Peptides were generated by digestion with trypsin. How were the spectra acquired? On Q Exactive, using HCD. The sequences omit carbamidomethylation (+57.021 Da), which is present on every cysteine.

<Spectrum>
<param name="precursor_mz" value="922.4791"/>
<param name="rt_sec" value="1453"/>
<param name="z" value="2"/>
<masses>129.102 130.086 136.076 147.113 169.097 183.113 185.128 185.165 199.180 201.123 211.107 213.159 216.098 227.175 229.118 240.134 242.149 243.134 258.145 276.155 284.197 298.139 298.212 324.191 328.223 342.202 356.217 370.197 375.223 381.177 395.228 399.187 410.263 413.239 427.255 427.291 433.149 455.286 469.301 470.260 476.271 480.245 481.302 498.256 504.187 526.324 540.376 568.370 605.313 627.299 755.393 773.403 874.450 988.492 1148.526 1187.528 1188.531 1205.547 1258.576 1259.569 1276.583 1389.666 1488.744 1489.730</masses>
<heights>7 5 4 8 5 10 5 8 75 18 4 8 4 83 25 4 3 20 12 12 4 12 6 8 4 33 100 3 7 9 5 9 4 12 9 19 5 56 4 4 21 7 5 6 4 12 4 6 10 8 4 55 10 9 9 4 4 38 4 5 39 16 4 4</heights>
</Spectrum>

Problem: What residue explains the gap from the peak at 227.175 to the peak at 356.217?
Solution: gap=129.042; residue=glutamate (E); residue mass=129.043

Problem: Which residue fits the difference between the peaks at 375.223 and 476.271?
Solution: Gap: 101.048 | Match: threonine (T) | Residue mass: 101.048

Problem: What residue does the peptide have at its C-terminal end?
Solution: Lysine, symbol K.

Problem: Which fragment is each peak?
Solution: 147.113 = y1, 276.155 = y2, 375.223 = y3, 476.271 = y4, 605.313 = y5, 773.403 = y7, 874.450 = y8, 988.492 = y9, 1148.526 = y10, 1205.547 = y11, 1276.583 = y12, 1389.666 = y13, 1488.744 = y14, 227.175 = b2, 356.217 = b3, 455.286 = b4, 568.370 = b5, 129.102 = y1-H2O, 130.086 = y1-NH3, 258.145 = y2-H2O, 755.393 = y7-H2O, 1187.528 = y11-H2O, 1258.576 = y12-H2O, 199.180 = a2, 328.223 = a3, 427.291 = a4, 540.376 = a5, 169.097 = int(PA), 183.113 = int(TV-H2O), 185.128 = int(IA), 185.165 = int(VI-CO), 201.123 = int(TV), 211.107 = int(EV-H2O), 213.159 = int(VI), 216.098 = int(NT), 229.118 = int(EV), 242.149 = int(IAG), 243.134 = int(IE), 284.197 = int(VIA), 298.139 = int(PAE), 324.191 = int(IEV-H2O), 342.202 = int(IEV), 399.187 = int(TPAE), 413.239 = int(EVIA), 433.149 = int(GCNT), 498.256 = int(PAETV), 627.299 = int(PAETVE), 1188.531 = y11-H2O iso1, 1259.569 = y12-H2O iso1

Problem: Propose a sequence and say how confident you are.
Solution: LIEVIAGCNTPAETVEK, probability 99%

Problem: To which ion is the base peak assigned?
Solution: m/z 356.217 is assigned as b3, that is, the first 3 residues (LIE), charge 1+.

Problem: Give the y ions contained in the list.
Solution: y1, y2, y3, y4, y5, y7, y8, y9, y10, y11, y12, y13 and y14.

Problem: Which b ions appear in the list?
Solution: b2, b3, b4 and b5.